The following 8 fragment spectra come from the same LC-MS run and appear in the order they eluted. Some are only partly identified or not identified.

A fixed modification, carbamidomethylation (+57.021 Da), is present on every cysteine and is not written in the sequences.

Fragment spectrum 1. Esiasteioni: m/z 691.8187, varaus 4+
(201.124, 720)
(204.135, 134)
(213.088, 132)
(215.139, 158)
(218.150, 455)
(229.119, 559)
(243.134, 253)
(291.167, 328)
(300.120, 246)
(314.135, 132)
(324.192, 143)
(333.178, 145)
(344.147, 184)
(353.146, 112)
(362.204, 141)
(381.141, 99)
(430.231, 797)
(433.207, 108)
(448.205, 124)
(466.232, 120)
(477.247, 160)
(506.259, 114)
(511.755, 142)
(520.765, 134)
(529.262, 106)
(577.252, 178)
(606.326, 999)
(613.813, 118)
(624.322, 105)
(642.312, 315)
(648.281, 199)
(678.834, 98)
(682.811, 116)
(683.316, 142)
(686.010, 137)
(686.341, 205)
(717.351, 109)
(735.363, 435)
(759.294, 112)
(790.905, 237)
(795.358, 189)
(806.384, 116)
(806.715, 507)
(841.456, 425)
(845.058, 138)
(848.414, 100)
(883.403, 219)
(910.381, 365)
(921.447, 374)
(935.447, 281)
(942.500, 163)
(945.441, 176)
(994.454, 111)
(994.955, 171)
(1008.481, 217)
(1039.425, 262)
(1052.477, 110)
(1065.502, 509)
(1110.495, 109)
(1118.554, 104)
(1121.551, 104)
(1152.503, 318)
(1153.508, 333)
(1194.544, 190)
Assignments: none
Candidate sequences: no peptide assigned
Neutral mass: 2763.246 Da

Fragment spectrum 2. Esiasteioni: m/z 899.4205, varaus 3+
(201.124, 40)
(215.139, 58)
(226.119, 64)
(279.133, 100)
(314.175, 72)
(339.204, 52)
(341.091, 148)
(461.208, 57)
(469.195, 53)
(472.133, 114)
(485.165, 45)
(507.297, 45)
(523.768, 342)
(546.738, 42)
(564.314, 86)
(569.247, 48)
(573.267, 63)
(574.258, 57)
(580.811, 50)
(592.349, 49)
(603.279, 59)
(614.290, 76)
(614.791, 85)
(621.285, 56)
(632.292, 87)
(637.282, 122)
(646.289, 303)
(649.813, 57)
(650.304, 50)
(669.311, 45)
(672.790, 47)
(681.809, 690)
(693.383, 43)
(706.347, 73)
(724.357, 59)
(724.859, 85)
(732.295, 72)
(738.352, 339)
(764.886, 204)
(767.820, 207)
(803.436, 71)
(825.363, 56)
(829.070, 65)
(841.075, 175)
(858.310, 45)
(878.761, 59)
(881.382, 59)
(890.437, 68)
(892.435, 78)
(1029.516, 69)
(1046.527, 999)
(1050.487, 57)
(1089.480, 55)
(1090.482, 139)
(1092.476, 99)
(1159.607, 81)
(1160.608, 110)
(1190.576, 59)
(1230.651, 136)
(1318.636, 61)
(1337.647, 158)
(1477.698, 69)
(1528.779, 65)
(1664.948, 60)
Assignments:
523.768 → y9(2+)
1090.482 → y18(2+)
201.124 → b2 +LS
1029.516 → y9-NH3
Candidate sequences:
1. LSEGQEEENLENEM[Oxidation]KKAQEDAEK as its M+2 isotope: toss-up
2. YEDASLICSHPQTIKSEDRGM[Oxidation]SR: long shot
More than one peptide fits the precursor and some of the fragments.
Neutral mass: 2695.240 Da (M+2 peak)

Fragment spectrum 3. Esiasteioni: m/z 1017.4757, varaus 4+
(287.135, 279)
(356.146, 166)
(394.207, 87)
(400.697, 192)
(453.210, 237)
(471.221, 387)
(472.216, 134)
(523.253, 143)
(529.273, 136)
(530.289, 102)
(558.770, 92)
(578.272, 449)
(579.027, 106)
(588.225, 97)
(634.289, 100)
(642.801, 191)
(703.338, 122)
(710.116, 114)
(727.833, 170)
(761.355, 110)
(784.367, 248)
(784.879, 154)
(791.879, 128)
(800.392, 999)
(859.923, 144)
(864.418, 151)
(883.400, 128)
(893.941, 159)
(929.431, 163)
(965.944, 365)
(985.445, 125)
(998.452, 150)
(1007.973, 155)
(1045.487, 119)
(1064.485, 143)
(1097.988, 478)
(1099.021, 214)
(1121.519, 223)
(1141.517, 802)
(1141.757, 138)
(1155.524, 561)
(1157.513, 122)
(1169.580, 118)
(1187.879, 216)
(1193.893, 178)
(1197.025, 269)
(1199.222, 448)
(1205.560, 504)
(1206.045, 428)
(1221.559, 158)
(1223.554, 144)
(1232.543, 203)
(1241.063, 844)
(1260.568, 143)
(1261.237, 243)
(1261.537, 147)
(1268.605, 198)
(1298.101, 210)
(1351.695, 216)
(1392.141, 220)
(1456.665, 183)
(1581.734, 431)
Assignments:
529.273 → y4
703.338 → y6 +SS
800.392 → y7 +P
400.697 → y7(2+)
929.431 → y8 +E
1155.524 → y10 +PE
578.272 → y10(2+)
1268.605 → y11 +L
1581.734 → y14 +PSE
965.944 → y17(2+) +PDH
1097.988 → y19(2+) +YT
1141.517 → y20(2+) +S
761.355 → y20(3+)
1205.560 → y21(2+) +Q
1241.063 → y22(2+) +A
1199.222 → y33(3+)
1260.568 → y35(3+) +PS
287.135 → b3 +ASQ
471.221 → b5 +PS
864.418 → b9
1064.485 → b11 +EA
1121.519 → b12 +G
1197.025 → y21-NH3(2+)
1232.543 → y22-NH3(2+)
453.210 → b5-H2O
356.146 → int PEE
394.207 → int PPAQ
523.253 → int PPAQE
Candidate sequences:
1. ASQPSPPAQEAGYSTLAQSYTPDHPSELPEEPSSPQER as its M+1 isotope: likely
2. ASQPSPPAQEAGYSTLAQ[Deamidated]SYTPDHPSELPEEPSSPQER: long shot
A deamidated peptide is hard to tell from a heavier isotope of the unmodified one.
From protein: Microtubule-associated protein 2 (Map2, P20357); Neutral mass: 4065.874 Da (M+1 peak)

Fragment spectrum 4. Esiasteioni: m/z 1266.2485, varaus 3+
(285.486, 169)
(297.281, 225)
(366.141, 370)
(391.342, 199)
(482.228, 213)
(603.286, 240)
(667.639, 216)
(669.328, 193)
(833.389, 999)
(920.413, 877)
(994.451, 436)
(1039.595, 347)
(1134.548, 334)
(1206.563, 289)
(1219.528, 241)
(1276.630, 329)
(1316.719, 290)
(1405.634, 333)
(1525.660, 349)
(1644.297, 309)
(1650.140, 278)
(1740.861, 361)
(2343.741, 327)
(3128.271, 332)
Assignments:
833.389 → y7
920.413 → y8 +S
994.451 → y18(2+)
482.228 → b5
1134.548 → b11
1276.630 → b13 +AA
1405.634 → b14 +E
Candidate sequences:
1. APSPEPPTEEVAAETNSTPDDLEAQDALSPETTEEK as its M+1 isotope: toss-up
2. APSPEPPTEEVAAETN[Deamidated]STPDDLEAQDALSPETTEEK: long shot
A deamidated peptide is hard to tell from a heavier isotope of the unmodified one.
Neutral mass: 3795.724 Da (M+1 peak)

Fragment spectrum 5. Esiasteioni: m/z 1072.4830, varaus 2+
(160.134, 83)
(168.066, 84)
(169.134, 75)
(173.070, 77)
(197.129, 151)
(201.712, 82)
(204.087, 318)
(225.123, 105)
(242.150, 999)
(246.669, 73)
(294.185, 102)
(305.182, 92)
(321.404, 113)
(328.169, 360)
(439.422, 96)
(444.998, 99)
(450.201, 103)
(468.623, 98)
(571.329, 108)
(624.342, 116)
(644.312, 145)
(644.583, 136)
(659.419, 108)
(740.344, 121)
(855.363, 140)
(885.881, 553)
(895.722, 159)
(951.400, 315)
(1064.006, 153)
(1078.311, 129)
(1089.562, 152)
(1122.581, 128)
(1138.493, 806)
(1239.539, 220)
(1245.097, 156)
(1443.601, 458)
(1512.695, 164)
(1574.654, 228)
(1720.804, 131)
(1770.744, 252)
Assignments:
305.182 → y3 +GTK
740.344 → y6 +FCQ
855.363 → y7 +D
1138.493 → y10 +PAD
1239.539 → y11 +T
1443.601 → y13 +GM[Oxidation]
1574.654 → y14 +M
1770.744 → y16 +PV
885.881 → y16(2+)
951.400 → y17(2+) +M
242.150 → b2 +LQ
225.123 → b2-NH3
169.134 → int PV-CO
197.129 → int PV
328.169 → int MPV
Candidate sequences:
1. LQMPVMGM[Oxidation]TPADDFCQGTK as its M+1 isotope: near certain
Calculated monoisotopic mass: 2141.9254 Da; Explained intensity: 61%; From protein: Dihydropyrimidinase-related protein 4 (Dpysl4, O35098); Neutral mass: 2142.951 Da (M+1 peak)

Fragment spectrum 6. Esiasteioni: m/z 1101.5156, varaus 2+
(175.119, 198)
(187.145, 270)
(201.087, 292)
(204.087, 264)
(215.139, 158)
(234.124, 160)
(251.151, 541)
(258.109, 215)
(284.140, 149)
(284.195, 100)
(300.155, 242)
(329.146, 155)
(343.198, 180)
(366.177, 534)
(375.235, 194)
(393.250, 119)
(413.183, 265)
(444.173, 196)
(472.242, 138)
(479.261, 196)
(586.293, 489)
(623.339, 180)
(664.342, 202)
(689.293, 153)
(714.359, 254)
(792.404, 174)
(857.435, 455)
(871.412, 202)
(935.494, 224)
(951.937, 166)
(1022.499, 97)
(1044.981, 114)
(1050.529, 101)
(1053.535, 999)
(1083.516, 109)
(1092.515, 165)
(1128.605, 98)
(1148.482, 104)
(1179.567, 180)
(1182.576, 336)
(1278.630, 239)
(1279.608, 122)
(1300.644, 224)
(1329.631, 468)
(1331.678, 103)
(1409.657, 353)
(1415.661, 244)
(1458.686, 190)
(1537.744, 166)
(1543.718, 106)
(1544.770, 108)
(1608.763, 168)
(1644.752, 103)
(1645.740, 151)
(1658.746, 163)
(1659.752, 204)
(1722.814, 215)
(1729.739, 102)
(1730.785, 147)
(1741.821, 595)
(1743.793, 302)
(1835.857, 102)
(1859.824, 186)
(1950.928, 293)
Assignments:
393.250 → y3 +FVK
623.339 → y5 +TE
857.435 → y7 +SF
1128.605 → y10 +SAI
1300.644 → y12 +GD
1415.661 → y13 +D
1659.752 → y15 +DQ[Deamidated]
1730.785 → y16 +A
1859.824 → y17 +E
215.139 → b2 +TI
343.198 → b3 +Q
472.242 → b4 +E
187.145 → a2
1092.515 → precursor-H2O(2+)
Candidate sequences:
1. TIQEADQ[Deamidated]DGDSAISFTEFVK: likely
2. TIQEADQDGDSAISFTEFVK as its M+1 isotope: long shot
A deamidated peptide is hard to tell from a heavier isotope of the unmodified one.
Neutral mass: 2201.017 Da
Likely co-fragmented peptide: AEVCPWEFEPLEQPNAER/2 at m/z 1101.00, with y1 175.119, b2 201.087, b3 300.155, y5 586.293, y6 714.359, y9 1053.535, b9 1148.482, y10 1182.576, y12 1458.686, y14 1741.821

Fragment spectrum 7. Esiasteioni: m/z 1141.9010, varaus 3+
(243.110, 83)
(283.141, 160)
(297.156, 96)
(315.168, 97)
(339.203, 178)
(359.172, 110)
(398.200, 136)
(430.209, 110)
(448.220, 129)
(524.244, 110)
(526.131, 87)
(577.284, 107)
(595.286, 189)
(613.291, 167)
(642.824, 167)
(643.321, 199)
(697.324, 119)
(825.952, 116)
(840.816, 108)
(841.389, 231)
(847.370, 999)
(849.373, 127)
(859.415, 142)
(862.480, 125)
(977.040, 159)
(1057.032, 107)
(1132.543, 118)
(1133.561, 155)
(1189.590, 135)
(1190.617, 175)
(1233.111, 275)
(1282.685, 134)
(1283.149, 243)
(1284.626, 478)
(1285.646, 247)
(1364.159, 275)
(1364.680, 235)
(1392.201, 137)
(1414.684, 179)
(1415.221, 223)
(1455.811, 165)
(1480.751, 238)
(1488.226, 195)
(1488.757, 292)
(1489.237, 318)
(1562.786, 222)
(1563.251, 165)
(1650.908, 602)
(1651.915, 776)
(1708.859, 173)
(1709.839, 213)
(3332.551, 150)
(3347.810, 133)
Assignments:
847.370 → y7
1284.626 → y11
642.824 → y11(2+)
1480.751 → y13 +PV
1708.859 → y15 +PM
1133.561 → y20(2+)
1283.149 → y23(2+) +VSL
1364.680 → y24(2+) +Y
1415.221 → y25(2+) +T
1488.757 → y26(2+) +F
448.220 → b5
595.286 → b6 +F
859.415 → b8 +TY
283.141 → b4-H2O
430.209 → b5-H2O
577.284 → b6-H2O
841.389 → b8-H2O
297.156 → int EGK-H2O
315.168 → int EGK
339.203 → int PQL
643.321 → y11(2+) 13C
Candidate sequences:
1. AASAFFTYVSLN[Deamidated]QEGKPMPVPQLVPETEDEK: toss-up
2. AASAFFTYVSLNQ[Deamidated]EGKPMPVPQLVPETEDEK: long shot
Same sequence; the site is what is uncertain.
Neutral mass: 3422.681 Da

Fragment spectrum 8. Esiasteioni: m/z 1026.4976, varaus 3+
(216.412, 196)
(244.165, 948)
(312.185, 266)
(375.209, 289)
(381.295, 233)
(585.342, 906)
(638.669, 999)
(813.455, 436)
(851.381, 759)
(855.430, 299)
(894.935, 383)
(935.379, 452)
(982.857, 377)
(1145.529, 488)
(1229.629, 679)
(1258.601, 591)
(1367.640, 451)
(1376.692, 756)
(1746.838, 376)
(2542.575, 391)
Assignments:
244.165 → y2 +PK
375.209 → y3 +M
585.342 → y5 +PI
813.455 → y7 +DL
1229.629 → y11
1376.692 → y12 +F
935.379 → b10
1145.529 → b12 +PL
1258.601 → b13 +L
851.381 → b17(2+)
Candidate sequences:
1. N[Deamidated]GATGPHSPDPLLDEQAFGDLMDLPIMPK: likely
Neutral mass: 3076.471 Da

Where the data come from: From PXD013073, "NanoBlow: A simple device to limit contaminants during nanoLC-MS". The biological source of the sample is Mus musculus. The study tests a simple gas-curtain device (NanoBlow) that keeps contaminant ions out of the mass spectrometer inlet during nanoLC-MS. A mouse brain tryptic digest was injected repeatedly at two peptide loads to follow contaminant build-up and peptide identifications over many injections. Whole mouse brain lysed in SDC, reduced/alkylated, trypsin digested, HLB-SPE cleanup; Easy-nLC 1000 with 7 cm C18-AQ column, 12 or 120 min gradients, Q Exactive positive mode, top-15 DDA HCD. Conditions of this sample: material: brain tryptic digest; dose: 100 ng peptide injected. Proteins were digested with trypsin. The spectra come from Q Exactive, and fragmentation was by HCD.